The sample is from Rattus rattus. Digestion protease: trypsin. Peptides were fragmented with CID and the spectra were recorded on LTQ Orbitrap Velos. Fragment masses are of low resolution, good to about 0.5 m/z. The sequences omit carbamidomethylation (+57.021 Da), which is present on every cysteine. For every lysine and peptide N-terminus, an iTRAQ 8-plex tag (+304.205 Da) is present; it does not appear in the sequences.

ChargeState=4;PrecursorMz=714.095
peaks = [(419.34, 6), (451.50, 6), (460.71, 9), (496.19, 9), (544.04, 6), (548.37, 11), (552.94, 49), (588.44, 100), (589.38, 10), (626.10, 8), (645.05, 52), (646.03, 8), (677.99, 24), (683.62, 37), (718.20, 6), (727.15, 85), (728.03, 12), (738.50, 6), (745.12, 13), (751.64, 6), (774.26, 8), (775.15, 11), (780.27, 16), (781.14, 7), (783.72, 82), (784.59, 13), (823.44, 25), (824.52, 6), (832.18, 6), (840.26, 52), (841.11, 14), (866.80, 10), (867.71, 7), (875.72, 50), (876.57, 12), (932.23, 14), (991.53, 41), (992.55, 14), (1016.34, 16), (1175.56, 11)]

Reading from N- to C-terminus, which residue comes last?
Arginine [R].

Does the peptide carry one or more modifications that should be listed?
Yes, specifically oxidation on M21.

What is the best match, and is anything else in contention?
1. NECDPALALLSDYVLHNSNTM[Oxidation]R (very likely)

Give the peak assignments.
* 738.50 = y6
* 626.10 = y10++
* 683.62 = y11++
* 727.15 = y12++
* 783.72 = y13++
* 840.26 = y14++
* 875.72 = y15++
* 932.23 = y16++
* 1016.34 = y18++
* 677.99 = y18+++
* 419.34 = b1
* 548.37 = b2
* 823.44 = b4
* 991.53 = b6
* 552.94 = b7++
* 1175.56 = b8
* 588.44 = b8++
* 745.12 = b11++
* 645.05 = b9++ or y17+++
* 824.52 = b4 isotope
* 992.55 = b6 isotope

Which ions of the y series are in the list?
y6, y10, y11, y12, y13, y14, y15, y16 and y18.

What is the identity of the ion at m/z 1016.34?
The annotation at m/z 1016.34 is y18++, which stands for the last 18 residues (PALALLSDYVLHNSNTMR), charge 2+.